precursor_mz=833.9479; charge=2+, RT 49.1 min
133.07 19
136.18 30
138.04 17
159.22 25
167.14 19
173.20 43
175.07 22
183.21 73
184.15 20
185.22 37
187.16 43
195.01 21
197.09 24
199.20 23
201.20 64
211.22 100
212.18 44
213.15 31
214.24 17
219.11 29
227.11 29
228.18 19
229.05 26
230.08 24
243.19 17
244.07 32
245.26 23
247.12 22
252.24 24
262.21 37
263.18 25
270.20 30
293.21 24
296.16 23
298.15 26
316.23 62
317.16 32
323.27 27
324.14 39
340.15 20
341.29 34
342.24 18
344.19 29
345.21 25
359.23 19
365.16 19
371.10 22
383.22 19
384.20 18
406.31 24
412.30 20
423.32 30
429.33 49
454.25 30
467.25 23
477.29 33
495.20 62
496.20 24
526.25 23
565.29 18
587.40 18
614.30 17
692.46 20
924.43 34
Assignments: no assignments
Peptide: unknown

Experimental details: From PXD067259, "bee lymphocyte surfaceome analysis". Organism(s): Apis mellifera. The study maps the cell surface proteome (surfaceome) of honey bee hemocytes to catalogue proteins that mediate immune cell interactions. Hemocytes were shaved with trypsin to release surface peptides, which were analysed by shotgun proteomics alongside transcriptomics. The sample: material: hemocytes; extract: cell-surface tryptic shaving peptides. Enzymatic digestion was performed using trypsin. These are HCD spectra acquired on Orbitrap Exploris 240. Expect fragment mass errors of up to 0.5 m/z.